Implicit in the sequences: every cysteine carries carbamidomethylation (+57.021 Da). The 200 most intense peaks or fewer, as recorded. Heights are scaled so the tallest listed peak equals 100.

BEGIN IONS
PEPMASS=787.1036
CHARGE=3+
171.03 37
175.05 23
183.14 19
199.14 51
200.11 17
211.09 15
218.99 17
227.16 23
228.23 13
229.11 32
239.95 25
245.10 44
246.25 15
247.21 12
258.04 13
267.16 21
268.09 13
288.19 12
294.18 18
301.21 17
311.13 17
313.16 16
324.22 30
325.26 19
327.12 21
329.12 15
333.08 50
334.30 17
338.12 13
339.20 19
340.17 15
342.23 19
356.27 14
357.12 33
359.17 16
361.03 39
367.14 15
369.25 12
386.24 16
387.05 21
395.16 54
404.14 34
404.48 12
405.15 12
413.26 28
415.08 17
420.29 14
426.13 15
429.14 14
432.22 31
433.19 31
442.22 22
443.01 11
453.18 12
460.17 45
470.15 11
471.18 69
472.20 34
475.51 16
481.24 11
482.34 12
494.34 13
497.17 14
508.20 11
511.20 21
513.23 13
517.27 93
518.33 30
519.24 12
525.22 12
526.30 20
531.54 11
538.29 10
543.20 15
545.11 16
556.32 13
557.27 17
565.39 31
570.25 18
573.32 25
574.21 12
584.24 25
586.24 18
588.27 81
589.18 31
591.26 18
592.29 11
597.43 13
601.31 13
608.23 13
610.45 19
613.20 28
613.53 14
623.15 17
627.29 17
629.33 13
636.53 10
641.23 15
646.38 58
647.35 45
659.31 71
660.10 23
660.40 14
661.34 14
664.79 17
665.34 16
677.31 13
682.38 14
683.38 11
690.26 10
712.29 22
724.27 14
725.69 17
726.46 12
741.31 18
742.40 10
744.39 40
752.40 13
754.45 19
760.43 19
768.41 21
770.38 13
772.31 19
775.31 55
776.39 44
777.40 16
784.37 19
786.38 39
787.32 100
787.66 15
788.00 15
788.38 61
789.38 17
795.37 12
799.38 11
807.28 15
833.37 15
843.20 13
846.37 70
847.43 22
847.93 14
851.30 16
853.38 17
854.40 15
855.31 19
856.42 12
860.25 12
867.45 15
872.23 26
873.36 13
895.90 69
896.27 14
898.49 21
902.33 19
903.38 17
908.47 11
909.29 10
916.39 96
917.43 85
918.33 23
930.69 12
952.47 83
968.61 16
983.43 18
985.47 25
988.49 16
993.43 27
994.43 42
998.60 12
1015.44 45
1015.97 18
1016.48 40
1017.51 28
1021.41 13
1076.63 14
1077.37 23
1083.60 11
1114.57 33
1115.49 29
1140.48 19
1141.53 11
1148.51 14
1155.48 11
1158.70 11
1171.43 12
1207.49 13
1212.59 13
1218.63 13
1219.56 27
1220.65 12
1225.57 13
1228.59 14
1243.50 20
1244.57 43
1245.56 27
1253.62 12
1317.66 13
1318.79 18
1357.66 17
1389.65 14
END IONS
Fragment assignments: y1 = 175.05 | y2 = 288.19 | y6 = 646.38 | y7 = 775.31 | y8 = 846.37 | y9 = 993.43 | y10 = 1140.48 | b2 = 227.16 | b3 = 342.23 | b4 = 471.18 | b5 = 584.24 | b11 = 1148.51 | b12 = 1219.56 | b12^2 = 610.45 | a2 = 199.14 | y8 13C = 847.43 | y10 13C = 1141.53 | b12 13C = 1220.65
Call: LIDEIPILAVAAM[Oxidation]FAEGTTVIR - 99%
Chemical formula: C107H179N25O32S
Theoretical neutral mass: 2358.2869 Da
Error: +0.9 ppm
Explained intensity: 12%
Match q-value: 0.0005
Protein match: 3-phosphoshikimate 1-carboxyvinyltransferase (aroA, Q10VA4)
Observed mass: 2358.289 Da
Residues the ladder does not order: P6-A11, G17-V20

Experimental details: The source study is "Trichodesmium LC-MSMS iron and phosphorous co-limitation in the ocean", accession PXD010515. The sample was taken from Trichodesmium erythraeum IMS101. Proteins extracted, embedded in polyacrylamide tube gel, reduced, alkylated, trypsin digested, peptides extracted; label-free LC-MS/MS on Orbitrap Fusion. The proteins had been digested by trypsin. The experiment used Orbitrap Fusion as its mass spectrometer. Fragment tolerance: 0.5 m/z.